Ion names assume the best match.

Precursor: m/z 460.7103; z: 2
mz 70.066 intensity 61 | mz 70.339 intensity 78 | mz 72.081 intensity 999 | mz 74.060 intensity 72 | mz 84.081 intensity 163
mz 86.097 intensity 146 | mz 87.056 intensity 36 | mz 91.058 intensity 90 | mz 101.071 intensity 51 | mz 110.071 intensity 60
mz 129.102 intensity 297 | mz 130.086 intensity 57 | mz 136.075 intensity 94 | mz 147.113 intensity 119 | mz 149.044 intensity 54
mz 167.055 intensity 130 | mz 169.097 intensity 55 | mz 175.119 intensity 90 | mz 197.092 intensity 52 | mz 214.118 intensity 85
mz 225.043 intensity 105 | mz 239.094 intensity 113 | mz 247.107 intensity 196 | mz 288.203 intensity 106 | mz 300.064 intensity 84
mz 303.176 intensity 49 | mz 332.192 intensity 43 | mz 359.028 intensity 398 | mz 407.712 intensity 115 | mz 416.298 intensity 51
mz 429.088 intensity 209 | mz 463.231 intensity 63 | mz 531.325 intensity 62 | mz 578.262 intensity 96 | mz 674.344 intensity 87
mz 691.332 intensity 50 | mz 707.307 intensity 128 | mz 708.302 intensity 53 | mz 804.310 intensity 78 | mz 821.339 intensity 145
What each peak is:
mz,ion
147.113,y1 +K
332.192,y3 +NA
463.231,y4 +M
578.262,y5 +D
707.307,y6 +E
821.339,y7 +N
214.118,b2 +VN
129.102,y1-H2O
130.086,y1-NH3
804.310,y7-NH3
197.092,b2-NH3
72.081,Imm-V
84.081,Imm-K-NH3
87.056,Imm-N
Possible peptides: {"VNEDMNAK": "99%"}
Mods: none; Formula: C36H61N11O15S; Theoretical neutral mass: 919.4069 Da; Mass error: -1.0 ppm; Bonds covered: 6 of 7; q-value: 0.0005; Protein: Kinesin-like protein KIF14 (KIF14, Q15058); Position in protein: 707-714; Order not fixed by the main ion series: N6-A7

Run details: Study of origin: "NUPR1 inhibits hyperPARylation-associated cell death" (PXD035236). The sample is from Homo sapiens. Enzyme: trypsin. The instrument in this experiment was Q Exactive Plus; ions were fragmented by HCD.